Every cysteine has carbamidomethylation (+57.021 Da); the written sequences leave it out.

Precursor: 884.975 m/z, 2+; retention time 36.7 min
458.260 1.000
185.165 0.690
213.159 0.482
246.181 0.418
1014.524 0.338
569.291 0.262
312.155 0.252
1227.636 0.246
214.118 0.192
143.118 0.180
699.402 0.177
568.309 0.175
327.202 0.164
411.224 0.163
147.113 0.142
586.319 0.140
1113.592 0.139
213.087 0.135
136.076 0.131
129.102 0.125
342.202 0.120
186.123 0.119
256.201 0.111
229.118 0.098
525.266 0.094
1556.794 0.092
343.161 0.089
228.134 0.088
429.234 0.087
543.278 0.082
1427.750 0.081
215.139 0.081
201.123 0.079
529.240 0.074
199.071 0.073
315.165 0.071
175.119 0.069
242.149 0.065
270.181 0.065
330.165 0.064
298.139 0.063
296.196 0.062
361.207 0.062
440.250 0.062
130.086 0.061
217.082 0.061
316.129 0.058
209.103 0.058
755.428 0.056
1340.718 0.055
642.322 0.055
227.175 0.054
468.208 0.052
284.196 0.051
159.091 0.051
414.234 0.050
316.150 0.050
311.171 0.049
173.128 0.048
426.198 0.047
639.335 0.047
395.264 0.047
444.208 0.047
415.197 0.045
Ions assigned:
y1 +K 147.113
y2 +V 246.181
y3 +D 361.207
y4 +P 458.260
y5 +Q 586.319
y6 +I 699.402
y8 +EW 1014.524
y9 +V 1113.592
y10 +N 1227.636
y11 +L 1340.718
y12 +S 1427.750
y13 +E 1556.794
b2 +LV 213.159
b3 +E 342.202
b4 +S 429.234
b7 +LNV 755.428
y1-H2O 129.102
y1-NH3 130.086
y4-H2O 440.250
y5-H2O 568.309
y5-NH3 569.291
b4-H2O 411.224
b6-NH3 639.335
a2 185.165
internal-SL-CO 173.128
internal-NV-CO 186.123
internal-ES-H2O 199.071
internal-SL 201.123
internal-PD 213.087
internal-NV 214.118
internal-ES 217.082
internal-LN 228.134
internal-VE 229.118
internal-IQ 242.149
internal-VES-H2O 298.139
internal-PDV 312.155
internal-SLN 315.165
internal-EW 316.129
internal-VES 316.150
internal-LNV 327.202
internal-ESL 330.165
internal-NVE 343.161
internal-SLNV 414.234
internal-VEW 415.197
internal-ESLN 444.208
internal-NVEW 529.240
Imm-W 159.091
Ranked matches: {"LVESLNVEWIQPDVK": 0.99}
Share of listed intensity explained: 85%
Residues whose order the peaks leave open: L1-V2, E8-W9

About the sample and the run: A cellulose-degrading, methane-producing microbial consortium (SEM1b) enriched from a biogas reactor was grown on spruce cellulose and sampled over its life cycle at eight time points in triplicate flasks. Metaproteomics, with metatranscriptomics and metabolomics, was used to estimate absolute protein and RNA levels and protein-to-RNA ratios per population over time. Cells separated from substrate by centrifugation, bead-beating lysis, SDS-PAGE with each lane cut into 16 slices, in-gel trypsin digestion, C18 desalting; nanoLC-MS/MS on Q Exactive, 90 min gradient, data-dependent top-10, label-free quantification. enzyme=trypsin. Fragmentation was carried out by HCD, with Q Exactive as the instrument.